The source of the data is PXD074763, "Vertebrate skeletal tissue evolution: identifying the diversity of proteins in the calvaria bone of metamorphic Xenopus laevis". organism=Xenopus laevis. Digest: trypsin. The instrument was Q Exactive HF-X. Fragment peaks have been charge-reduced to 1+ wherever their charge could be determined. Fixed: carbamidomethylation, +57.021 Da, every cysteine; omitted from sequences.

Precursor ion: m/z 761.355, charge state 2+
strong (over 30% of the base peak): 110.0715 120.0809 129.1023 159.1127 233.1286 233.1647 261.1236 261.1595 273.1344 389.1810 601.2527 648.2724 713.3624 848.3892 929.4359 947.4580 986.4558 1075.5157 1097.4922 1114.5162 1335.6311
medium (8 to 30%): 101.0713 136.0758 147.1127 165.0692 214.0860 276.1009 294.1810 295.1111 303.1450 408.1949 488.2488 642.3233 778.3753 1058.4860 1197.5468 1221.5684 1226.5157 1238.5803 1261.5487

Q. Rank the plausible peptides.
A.
1) IFM(+15.99)QGSEASNFFK, probability 0.99

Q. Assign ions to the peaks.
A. 101.0713 -> imm. Q, 120.0809 -> imm. F, 129.1023 -> y1-H2O, 147.1127 -> y1, 233.1647 -> a2, 261.1595 -> b2, 294.1810 -> y2, 408.1949 -> b3, 642.3233 -> y5, 713.3624 -> y6, 929.4359 -> y8, 986.4558 -> y9, 1097.4922 -> y10-NH3, 1114.5162 -> y10, 1197.5468 -> y11-CH4SO, 1261.5487 -> y11

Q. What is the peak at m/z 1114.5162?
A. m/z 1114.5162 is due to y10, that is, the last 10 residues (QGSEASNFFK), charge 1+.